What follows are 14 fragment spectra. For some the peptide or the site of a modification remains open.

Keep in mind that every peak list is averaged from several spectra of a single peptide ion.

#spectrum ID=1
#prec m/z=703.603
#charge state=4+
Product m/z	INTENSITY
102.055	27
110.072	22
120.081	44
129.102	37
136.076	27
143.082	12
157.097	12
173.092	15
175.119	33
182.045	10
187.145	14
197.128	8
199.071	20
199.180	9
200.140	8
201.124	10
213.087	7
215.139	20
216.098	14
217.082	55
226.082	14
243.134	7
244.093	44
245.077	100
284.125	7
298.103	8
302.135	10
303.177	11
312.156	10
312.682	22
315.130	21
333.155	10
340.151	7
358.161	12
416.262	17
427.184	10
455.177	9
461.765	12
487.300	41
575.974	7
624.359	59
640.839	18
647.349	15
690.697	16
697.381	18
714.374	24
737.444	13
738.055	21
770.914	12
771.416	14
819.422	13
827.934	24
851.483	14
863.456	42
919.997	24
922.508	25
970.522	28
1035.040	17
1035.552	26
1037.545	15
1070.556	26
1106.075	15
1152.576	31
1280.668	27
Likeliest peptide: N[Deamidated]ELNEAAETLANFLKDDANIHAIQR
Reliability: 80%
Not ruled out: NELN[Deamidated]EAAETLANFLKDDANIHAIQR [20%]
Positional isomers that this scan does not fully resolve.
Protein: Phosphoheptose isomerase (gmhA, P63224)
Fragment matches under the best match: 245.08 (b2), 624.36 (y5), 217.08 (a2), 120.08 (immonium F), 244.09 (int NE), 863.46 (y15++), 487.30 (y4), 175.12 (y1), 1152.58 (y10), 970.52 (y17++), 1280.67 (y11), 102.06 (immonium E), 1035.55 (y18++ 13C), 1070.56 (y19++), 827.93 (y14++), 920.00 (y16++), 110.07 (immonium H), 312.68 (y5++), 315.13 (int NEA), 215.14 (int TL), 697.38 (y12++), 640.84 (y11++), 1035.04 (y18++), 416.26 (y3), 1106.08 (y20++), 647.35 (y17+++), 1037.55 (y9), 187.15 (int TL-CO), 216.10 (int NE-CO), 851.48 (y7), 771.42 (y13++ 13C), 226.08 (int NE-H2O), 737.44 (y6), 819.42 (y14-NH3++), 143.08 (int AA), 461.77 (y8++), 770.91 (y13++), 358.16 (b3), 303.18 (y2), 302.14 (int AET), 333.16 (int ANF), 455.18 (b4-NH3), 197.13 (int TL-H2O), 243.13 (int EL), 284.13 (int AET-H2O), 340.15 (b3-H2O), 575.97 (y15+++)

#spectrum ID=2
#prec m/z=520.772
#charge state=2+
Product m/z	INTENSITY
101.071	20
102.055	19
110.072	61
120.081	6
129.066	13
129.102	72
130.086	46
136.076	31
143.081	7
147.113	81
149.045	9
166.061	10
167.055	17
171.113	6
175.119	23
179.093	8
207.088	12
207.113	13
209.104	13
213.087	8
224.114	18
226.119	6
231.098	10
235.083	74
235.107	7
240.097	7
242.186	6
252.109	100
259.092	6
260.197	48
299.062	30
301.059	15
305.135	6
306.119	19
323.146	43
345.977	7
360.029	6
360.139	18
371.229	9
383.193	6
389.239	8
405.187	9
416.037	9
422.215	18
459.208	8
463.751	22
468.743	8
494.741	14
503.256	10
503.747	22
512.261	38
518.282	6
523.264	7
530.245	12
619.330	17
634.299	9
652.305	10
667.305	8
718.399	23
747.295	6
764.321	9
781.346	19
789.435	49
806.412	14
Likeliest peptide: NHAVTEEIK
Reliability: 99%
PTMs: none | Chemical formula: C44H73N13O16 | Cleavages seen: 8 of 8 | Protein: Cytoplasmic alpha-amylase (amyA, P26612) | Order not fixed by the main ion series: none
Fragment matches: 252.11 (b2), 147.11 (y1), 235.08 (b2-NH3), 129.10 (y1-H2O), 110.07 (immonium H), 789.44 (y7), 260.20 (y2), 130.09 (y1-NH3), 323.15 (b3), 512.26 (prec-NH3++), 718.40 (y6), 463.75 (y8++), 102.06 (immonium E), 781.35 (b7), 306.12 (b3-NH3), 360.14 (int TEE), 422.22 (b4), 224.11 (a2), 619.33 (y5), 209.10 (int HA), 231.10 (int TE), 652.31 (b6), 371.23 (y3-H2O), 634.30 (b6-H2O), 764.32 (b7-NH3), 405.19 (b4-NH3), 213.09 (int TE-H2O), 459.21 (int VTEE), 389.24 (y3), 523.26 (b5), 259.09 (int EE), 305.14 (b3-H2O), 171.11 (int AV), 242.19 (y2-H2O), 518.28 (y4)

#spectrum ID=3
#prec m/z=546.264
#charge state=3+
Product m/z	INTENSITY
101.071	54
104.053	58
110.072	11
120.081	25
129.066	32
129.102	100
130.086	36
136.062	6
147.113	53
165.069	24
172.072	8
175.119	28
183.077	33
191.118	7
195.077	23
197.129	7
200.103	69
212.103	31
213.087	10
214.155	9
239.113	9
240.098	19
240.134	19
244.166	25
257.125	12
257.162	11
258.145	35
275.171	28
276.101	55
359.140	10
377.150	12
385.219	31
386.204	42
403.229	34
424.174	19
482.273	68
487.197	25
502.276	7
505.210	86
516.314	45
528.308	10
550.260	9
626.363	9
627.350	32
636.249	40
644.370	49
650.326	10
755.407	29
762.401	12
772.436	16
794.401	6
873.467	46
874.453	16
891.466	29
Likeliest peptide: M[Oxidation]QTQMQTQQIQQK
Reliability: 99%
PTMs: oxidation on M1 | Chemical formula: C65H113N21O24S2 | Cleavages seen: 10 of 12 | Protein: Uncharacterized protein YhhA (yhhA, P0ADX7) | Order not fixed by the main ion series: M1-Q2, Q6-T7
Fragment matches: 129.10 (y1-H2O), 505.21 (b4), 104.05 (immonium M), 276.10 (b2), 101.07 (immonium Q), 147.11 (y1), 644.37 (y5), 516.31 (y4), 386.20 (y3-NH3), 636.25 (b5), 130.09 (y1-NH3), 258.15 (y2-NH3), 403.23 (y3), 627.35 (y5-NH3), 385.22 (y3-H2O), 212.10 (b2-CH4SO), 755.41 (y6-NH3), 275.17 (y2), 487.20 (b4-H2O), 772.44 (y6), 257.13 (int QQ), 377.15 (b3), 257.16 (y2-H2O), 359.14 (b3-H2O)

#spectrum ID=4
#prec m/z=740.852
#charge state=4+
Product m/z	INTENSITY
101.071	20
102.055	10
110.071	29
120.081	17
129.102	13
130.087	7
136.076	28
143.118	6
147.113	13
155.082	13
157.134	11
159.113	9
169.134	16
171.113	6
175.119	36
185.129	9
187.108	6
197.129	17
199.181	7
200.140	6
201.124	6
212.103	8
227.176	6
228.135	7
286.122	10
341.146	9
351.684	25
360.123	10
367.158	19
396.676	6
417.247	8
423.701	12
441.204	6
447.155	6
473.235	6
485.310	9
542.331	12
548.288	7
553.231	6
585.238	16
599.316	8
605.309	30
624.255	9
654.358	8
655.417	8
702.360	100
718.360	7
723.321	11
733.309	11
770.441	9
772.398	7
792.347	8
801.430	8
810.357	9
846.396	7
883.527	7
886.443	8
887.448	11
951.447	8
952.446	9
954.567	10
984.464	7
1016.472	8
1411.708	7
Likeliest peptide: M[Oxidation]RHYEIVFM[Oxidation]VHPDQSEQVPGMIER
Reliability: 99%
PTMs: oxidation on M1 and oxidation on M9 | Chemical formula: C128H198N36O39S3 | Cleavages seen: 10 of 23 | Protein: Small ribosomal subunit protein bS6 (rpsF, P02358) | Order not fixed by the main ion series: M1-H3, Y4-E5, F8-Q17, I22-E23
Fragment matches: 702.36 (y6), 175.12 (y1), 605.31 (y5), 110.07 (immonium H), 136.08 (immonium Y), 351.68 (y6++), 101.07 (immonium Q), 367.16 (b5++), 120.08 (immonium F), 197.13 (int VP), 169.13 (int VP-CO), 155.08 (int PG), 423.70 (b6++), 733.31 (b5), 102.06 (immonium E), 286.12 (int PGM), 341.15 (int PDQ), 212.10 (b3-H2O++), 417.25 (y3), 801.43 (y7), 548.29 (y4), 228.14 (int QV), 1411.71 (b11-CH4SO), 846.40 (b6), 441.20 (b3), 473.24 (b7++), 200.14 (int QV-CO)

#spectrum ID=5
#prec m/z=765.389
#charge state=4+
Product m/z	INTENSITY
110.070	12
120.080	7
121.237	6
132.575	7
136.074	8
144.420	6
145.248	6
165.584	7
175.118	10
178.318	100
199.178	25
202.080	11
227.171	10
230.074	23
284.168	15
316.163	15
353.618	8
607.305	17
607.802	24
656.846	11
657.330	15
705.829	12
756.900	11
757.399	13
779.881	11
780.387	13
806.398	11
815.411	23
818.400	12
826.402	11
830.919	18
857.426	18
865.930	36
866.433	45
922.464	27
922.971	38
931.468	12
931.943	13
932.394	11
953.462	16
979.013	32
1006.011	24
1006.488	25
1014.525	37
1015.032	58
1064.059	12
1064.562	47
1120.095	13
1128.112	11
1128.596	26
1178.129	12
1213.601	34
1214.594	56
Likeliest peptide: NDTGSTEVQVALLTAQINHLQGHFAEHK
Reliability: 90%
PTMs: none | Chemical formula: C132H208N40O44 | Cleavages seen: 12 of 27 | Protein: Small ribosomal subunit protein uS15 (rpsO, P0ADZ4) | Order not fixed by the main ion series: N1-D2, T3-V8, Q16-L20, Q21-H23, F24-E26, H27-K28
Fragment matches: 1015.03 (y18++ 13C), 1214.59 (b23++), 866.43 (y15++ 13C), 922.97 (y16++ 13C), 1014.53 (y18++), 865.93 (y15++), 979.01 (y17++), 922.46 (y16++), 1128.60 (y20++ 13C), 1006.01 (y18-NH3++), 815.41 (y14++), 230.07 (b2), 857.43 (y15-NH3++), 953.46 (y8), 316.16 (y5++), 284.17 (y2), 780.39 (y13++ 13C), 110.07 (immonium H), 1064.06 (y19++), 1128.11 (y20++), 779.88 (y13++), 202.08 (a2), 932.39 (b9), 806.40 (y14-H2O++), 120.08 (immonium F)

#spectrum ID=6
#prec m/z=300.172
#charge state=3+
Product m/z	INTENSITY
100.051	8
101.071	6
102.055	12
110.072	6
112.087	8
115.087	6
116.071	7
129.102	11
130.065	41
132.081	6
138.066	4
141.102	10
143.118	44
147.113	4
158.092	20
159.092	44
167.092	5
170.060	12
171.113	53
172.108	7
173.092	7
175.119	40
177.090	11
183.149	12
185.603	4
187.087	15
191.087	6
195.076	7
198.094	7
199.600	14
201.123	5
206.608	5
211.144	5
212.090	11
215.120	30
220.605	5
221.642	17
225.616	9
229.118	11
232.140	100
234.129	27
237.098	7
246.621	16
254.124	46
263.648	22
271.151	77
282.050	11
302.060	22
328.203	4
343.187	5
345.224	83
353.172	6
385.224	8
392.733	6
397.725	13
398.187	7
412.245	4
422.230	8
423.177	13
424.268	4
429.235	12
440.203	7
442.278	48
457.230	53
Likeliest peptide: NRWPLGR
Reliability: 99%
PTMs: none | Chemical formula: C40H63N15O9 | Cleavages seen: 6 of 6 | Protein: Molybdopterin synthase catalytic subunit (moaE, P30749) | Order not fixed by the main ion series: none
Fragment matches: 232.14 (y2), 345.22 (y3), 271.15 (b2), 457.23 (b3), 171.11 (int LG), 442.28 (y4), 254.12 (b2-NH3), 143.12 (int LG-CO), 159.09 (immonium W), 175.12 (y1), 158.09 (y1-NH3), 221.64 (y4++), 183.15 (int PL-CO), 429.24 (a3), 229.12 (b3++), 112.09 (immonium R-NH3), 440.20 (b3-NH3), 392.73 (y6++), 211.14 (int PL), 220.61 (b3-NH3++), 343.19 (int RW), 424.27 (y4-H2O)

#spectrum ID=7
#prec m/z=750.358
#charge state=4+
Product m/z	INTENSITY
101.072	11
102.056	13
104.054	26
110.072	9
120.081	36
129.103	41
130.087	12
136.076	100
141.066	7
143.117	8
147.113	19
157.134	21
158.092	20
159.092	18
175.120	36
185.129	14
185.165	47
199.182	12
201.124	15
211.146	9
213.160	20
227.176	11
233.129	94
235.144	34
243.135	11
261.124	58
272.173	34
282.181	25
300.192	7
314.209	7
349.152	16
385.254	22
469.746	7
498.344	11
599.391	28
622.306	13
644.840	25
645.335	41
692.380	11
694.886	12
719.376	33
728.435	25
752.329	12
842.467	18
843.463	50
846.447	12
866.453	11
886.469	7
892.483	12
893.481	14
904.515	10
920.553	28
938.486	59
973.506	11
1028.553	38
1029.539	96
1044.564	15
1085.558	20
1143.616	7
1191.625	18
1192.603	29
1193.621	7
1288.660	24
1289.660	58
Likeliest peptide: NAYMAEMLESQEVDLMVTTHRPSAFK
Reliability: 90%
PTMs: none | Chemical formula: C129H204N34O42S3 | Cleavages seen: 5 of 25 | Protein: Probable HTH-type transcriptional regulator LrhA (lrhA, P36771) | Order not fixed by the main ion series: N1-Y3, M4-E9, S10-V17, H20-F25
Fragment matches: 136.08 (immonium Y), 129.10 (y1-H2O), 120.08 (immonium F), 104.05 (immonium M), 158.09 (a2), 1085.56 (y19-H2O++), 147.11 (y1), 842.47 (y7), 349.15 (b3), 1044.56 (y9), 102.06 (immonium E), 130.09 (y1-NH3), 101.07 (immonium Q), 973.51 (y17++), 110.07 (immonium H)

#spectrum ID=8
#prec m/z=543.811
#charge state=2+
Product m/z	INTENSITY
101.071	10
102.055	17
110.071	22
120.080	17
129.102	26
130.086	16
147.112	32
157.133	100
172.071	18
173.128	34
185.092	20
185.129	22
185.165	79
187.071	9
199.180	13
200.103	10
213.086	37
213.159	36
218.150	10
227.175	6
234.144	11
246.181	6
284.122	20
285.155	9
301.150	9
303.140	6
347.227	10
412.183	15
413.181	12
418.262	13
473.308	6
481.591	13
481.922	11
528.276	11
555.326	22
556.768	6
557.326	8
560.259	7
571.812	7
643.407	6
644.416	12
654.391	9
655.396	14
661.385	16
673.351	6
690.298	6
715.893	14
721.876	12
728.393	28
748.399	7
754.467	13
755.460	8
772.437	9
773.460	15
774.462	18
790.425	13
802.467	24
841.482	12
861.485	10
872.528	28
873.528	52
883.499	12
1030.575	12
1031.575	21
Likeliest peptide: NGISIENIVK
Reliability: 90%
PTMs: none | Chemical formula: C47H83N13O16 | Cleavages seen: 5 of 9 | Protein: HTH-type transcriptional regulator TdcA (tdcA, P0ACQ7) | Order not fixed by the main ion series: N1-G2, S4-E6, N7-I8
Fragment matches: 147.11 (y1), 129.10 (y1-H2O), 802.47 (y7), 172.07 (b2), 102.06 (immonium E), 130.09 (y1-NH3), 285.16 (b3), 246.18 (y2), 473.31 (y4)

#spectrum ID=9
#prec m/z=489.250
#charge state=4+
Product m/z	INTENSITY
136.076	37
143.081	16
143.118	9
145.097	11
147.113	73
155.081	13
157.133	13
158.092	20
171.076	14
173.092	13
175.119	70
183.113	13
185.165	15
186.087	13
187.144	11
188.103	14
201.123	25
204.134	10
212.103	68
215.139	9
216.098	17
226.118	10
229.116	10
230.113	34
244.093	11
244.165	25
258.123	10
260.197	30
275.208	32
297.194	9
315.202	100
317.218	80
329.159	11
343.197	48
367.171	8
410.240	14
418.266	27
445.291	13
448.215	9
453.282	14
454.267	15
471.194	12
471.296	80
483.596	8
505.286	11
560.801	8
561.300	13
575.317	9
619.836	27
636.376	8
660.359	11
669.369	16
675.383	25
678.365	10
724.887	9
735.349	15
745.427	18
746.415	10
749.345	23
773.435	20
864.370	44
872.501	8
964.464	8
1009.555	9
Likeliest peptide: NTASDQVTQHVHFVDKK
Reliability: 99%
PTMs: none | Chemical formula: C84H132N26O28 | Cleavages seen: 9 of 16 | Protein: ATP-dependent RNA helicase RhlE (rhlE, P25888) | Order not fixed by the main ion series: N1-T2, A3-Q6, T8-Q9, F13-D15
Fragment matches: 471.30 (y4-H2O), 147.11 (y1), 343.20 (int VDK), 275.21 (y2), 619.84 (y10++), 773.44 (y6), 216.10 (b2), 669.37 (y11++), 188.10 (a2), 660.36 (y11-H2O++), 505.29 (y8++), 1009.56 (y8), 724.89 (y12-NH3++), 636.38 (y5), 560.80 (y9-NH3++), 872.50 (y7), 367.17 (int TQH)

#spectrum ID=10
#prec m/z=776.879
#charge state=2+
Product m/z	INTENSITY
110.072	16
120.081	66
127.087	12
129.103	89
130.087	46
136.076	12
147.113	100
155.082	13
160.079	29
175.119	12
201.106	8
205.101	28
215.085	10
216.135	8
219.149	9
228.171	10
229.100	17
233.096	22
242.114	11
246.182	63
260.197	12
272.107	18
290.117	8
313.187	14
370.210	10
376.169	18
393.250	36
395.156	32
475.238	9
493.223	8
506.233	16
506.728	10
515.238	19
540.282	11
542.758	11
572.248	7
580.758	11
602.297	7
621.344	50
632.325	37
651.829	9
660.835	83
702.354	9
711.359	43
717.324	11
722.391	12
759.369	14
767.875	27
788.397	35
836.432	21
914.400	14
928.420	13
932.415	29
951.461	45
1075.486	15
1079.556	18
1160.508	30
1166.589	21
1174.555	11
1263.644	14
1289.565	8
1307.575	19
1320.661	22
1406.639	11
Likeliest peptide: MTGPSKDNTPMFVK
Reliability: 99%
PTMs: none | Chemical formula: C67H109N17O21S2 | Cleavages seen: 13 of 13 | Protein: Glyceraldehyde-3-phosphate dehydrogenase A (gapA, P0A9B2) | Order not fixed by the main ion series: none
Fragment matches: 147.11 (y1), 129.10 (y1-H2O), 660.84 (y12++), 120.08 (immonium F), 246.18 (y2), 621.34 (y5), 130.09 (y1-NH3), 951.46 (y8), 711.36 (y13++), 632.33 (y11++), 393.25 (y3), 1160.51 (b11), 932.42 (b9), 205.10 (a2), 767.88 (prec-H2O++), 1320.66 (y12), 233.10 (b2), 1166.59 (y10), 836.43 (y7), 515.24 (b10++), 1307.58 (b12), 272.11 (b3-H2O), 376.17 (int PMF), 1079.56 (y9), 229.10 (int PM), 506.23 (b10-H2O++), 1263.64 (y11), 914.40 (b9-H2O), 313.19 (int PSK), 155.08 (int GP), 127.09 (int GP-CO), 722.39 (y6), 540.28 (y9++), 717.32 (b7), 580.76 (b11++), 242.11 (int GPS), 1406.64 (b13), 370.21 (int GPSK), 215.09 (b2-H2O), 506.73 (b10-NH3++), 228.17 (y2-H2O), 702.35 (y13-H2O++), 651.83 (y12-H2O++), 475.24 (int PMFV), 216.14 (int SK), 1289.57 (b12-H2O), 201.11 (int PM-CO), 290.12 (b3), 572.25 (b11-NH3++), 602.30 (b6)

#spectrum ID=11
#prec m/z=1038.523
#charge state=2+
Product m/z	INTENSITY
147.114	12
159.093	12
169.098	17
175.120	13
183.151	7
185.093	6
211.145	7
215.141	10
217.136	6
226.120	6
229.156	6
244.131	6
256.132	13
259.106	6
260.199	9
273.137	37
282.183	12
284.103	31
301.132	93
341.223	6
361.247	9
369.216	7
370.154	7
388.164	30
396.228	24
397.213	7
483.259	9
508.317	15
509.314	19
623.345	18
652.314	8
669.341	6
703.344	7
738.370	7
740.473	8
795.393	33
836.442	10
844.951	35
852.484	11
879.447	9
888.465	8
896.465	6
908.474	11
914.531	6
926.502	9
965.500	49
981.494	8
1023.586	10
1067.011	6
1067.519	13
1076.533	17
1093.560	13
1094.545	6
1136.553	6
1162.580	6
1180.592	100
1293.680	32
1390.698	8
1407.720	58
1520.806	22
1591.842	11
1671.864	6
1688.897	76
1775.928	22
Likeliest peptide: NWSPALNISQGLGDDFTLK
Reliability: 99%
PTMs: none | Chemical formula: C93H142N24O30 | Cleavages seen: 17 of 18 | Protein: Ferrienterobactin receptor (fepA, P05825) | Order not fixed by the main ion series: N1-W2
Fragment matches: 1180.59 (y11), 301.13 (b2), 1688.90 (y16), 1407.72 (y13), 965.50 (y9), 273.14 (a2), 844.95 (y16++), 795.39 (y7), 1293.68 (y12), 284.10 (b2-NH3), 388.16 (b3), 396.23 (int PALN), 1520.81 (y14), 1775.93 (y17), 509.31 (int PALNI), 623.35 (y5), 169.10 (int PA), 1076.53 (y10-NH3), 508.32 (y4), 256.13 (int SPA), 1093.56 (y10), 282.18 (int PAL), 147.11 (y1), 159.09 (immonium W), 908.47 (y8), 1591.84 (y15), 215.14 (int TL), 836.44 (y16-NH3++), 361.25 (y3), 483.26 (y9++), 260.20 (y2), 879.45 (b8-NH3), 888.47 (y17++), 1390.70 (y13-NH3), 652.31 (b6-NH3), 738.37 (y6), 369.22 (int SPAL), 370.15 (b3-H2O), 185.09 (int SP), 896.47 (b8), 341.22 (int LNI), 669.34 (b6), 1162.58 (y11-H2O), 1671.86 (y16-NH3), 1094.55 (y10 13C)

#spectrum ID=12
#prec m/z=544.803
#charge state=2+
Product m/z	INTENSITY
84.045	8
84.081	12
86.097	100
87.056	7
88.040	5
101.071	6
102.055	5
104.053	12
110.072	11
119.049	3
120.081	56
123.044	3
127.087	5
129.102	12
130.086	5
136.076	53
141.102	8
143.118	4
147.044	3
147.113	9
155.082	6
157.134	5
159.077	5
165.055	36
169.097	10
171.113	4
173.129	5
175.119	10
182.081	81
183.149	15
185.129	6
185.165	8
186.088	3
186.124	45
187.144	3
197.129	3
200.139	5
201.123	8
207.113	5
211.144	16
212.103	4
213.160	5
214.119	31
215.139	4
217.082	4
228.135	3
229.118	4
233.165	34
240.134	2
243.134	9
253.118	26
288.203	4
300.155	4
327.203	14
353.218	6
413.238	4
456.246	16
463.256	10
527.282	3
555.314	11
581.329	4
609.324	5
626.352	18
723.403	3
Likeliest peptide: NVIEVAPLAY
Reliability: 99%
PTMs: none | Chemical formula: C51H81N11O15 | Cleavages seen: 8 of 9 | Protein: PhoH-like protein (ybeZ, P0A9K3) | Order not fixed by the main ion series: N1-V2
Fragment matches: 86.10 (immonium L/I), 182.08 (y1), 136.08 (immonium Y), 186.12 (a2), 214.12 (b2), 253.12 (y2), 626.35 (b6), 456.25 (b4), 211.14 (int PL), 183.15 (int PL-CO), 327.20 (b3), 555.31 (b5), 463.26 (y4), 169.10 (int AP), 243.13 (int IE), 201.12 (int EV-CO), 185.17 (int VI-CO), 84.05 (immonium E-H2O), 141.10 (int AP-CO), 87.06 (a1), 353.22 (int APLA), 185.13 (int LA), 609.32 (b6-NH3), 157.13 (int LA-CO), 213.16 (int VI), 102.06 (immonium E), 300.16 (int EVA), 215.14 (int IE-CO), 229.12 (int EV), 413.24 (int IEVA), 171.11 (int VA), 143.12 (int VA-CO), 723.40 (b7)

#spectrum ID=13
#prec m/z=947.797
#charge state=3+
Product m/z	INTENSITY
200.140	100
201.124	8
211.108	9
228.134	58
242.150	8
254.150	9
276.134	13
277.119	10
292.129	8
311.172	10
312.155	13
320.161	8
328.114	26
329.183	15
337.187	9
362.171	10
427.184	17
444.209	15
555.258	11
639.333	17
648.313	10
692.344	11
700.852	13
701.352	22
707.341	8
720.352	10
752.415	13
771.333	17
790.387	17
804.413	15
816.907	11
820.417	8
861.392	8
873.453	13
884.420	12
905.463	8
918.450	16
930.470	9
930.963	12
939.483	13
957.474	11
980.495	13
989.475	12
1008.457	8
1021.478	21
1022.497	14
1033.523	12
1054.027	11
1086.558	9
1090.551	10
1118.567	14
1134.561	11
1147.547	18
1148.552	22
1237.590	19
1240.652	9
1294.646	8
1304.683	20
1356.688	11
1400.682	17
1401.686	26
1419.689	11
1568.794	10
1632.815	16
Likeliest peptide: NLTDYGAFVDLGGVDGLLHITDM[Oxidation]AW[Trp->Kynurenin]K
Reliability: 99%
PTMs: oxidation on M23 and oxidation to kynurenine on W25 | Chemical formula: C127H193N31O41S | Cleavages seen: 17 of 25 | Protein: Small ribosomal subunit protein bS1 (rpsA, P0AG67) | Order not fixed by the main ion series: N1-L2, Y5-A7, G12-V14, G16-L17, M23-A24, W25-K26
Fragment matches: 200.14 (a2), 228.13 (b2), 1401.69 (y12-H2O), 701.35 (y12-H2O++), 1021.48 (y8), 1304.68 (y11), 771.33 (y6), 427.18 (b4-NH3), 1632.82 (y15), 329.18 (b3), 444.21 (b4), 1022.50 (y8 13C), 873.45 (y16++), 980.50 (y18++), 276.13 (int GAF), 312.16 (b3-NH3), 884.42 (y7), 930.96 (y17++), 555.26 (y4), 1134.56 (y9), 1419.69 (y12), 957.47 (y8-CH4SO), 816.91 (y15++), 1054.03 (y19++), 311.17 (b3-H2O), 362.17 (int FVD), 1568.79 (y15-CH4SO), 337.19 (y2), 1086.56 (b21++), 211.11 (b2-NH3), 707.34 (y6-CH4SO), 820.42 (y7-CH4SO), 292.13 (int YGA), 320.16 (y2-NH3)

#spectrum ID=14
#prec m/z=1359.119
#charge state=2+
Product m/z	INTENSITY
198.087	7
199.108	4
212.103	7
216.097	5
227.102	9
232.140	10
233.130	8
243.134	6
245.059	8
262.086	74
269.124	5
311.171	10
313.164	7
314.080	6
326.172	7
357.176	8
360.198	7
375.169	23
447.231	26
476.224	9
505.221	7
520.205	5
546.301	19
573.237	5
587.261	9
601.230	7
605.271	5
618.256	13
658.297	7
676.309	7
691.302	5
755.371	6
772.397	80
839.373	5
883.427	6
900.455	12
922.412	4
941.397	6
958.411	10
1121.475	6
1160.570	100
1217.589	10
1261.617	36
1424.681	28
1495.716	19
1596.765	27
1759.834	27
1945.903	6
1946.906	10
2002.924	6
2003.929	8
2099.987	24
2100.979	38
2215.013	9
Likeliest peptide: NM[Oxidation]LENPGWYTAYTPYQPEVSQGR
Reliability: 99%
PTMs: oxidation on M2 | Chemical formula: C121H173N31O39S | Cleavages seen: 16 of 22 | Protein: Glycine dehydrogenase (decarboxylating) (gcvP, P33195) | Order not fixed by the main ion series: N1-M2, E4-N5, G7-W8, P14-Y15, P17-E18, G22-R23
Fragment matches: 1160.57 (y10), 772.40 (y7), 262.09 (b2), 2100.98 (y18 13C), 1261.62 (y11), 1424.68 (y12), 1596.77 (y14), 1759.83 (y15), 447.23 (y4), 2099.99 (y18), 375.17 (b3), 546.30 (y5), 1495.72 (y13), 618.26 (b5), 900.46 (y8), 232.14 (y2), 311.17 (b3-CH4SO), 958.41 (b8), 227.10 (int PE), 245.06 (b2-NH3), 357.18 (int LEN), 2003.93 (y17 13C), 601.23 (b5-NH3), 198.09 (b2-CH4SO), 326.17 (int PEV), 360.20 (y3), 676.31 (int PGWYTA), 212.10 (int NP), 243.13 (int LE), 883.43 (y8-NH3), 755.37 (y7-NH3), 1121.48 (b9), 2002.92 (y17), 216.10 (int SQ), 605.27 (int PGWYT), 269.12 (int NPG), 199.11 (int TP)

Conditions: Source organism: Escherichia coli. Which fragmentation method? HCD.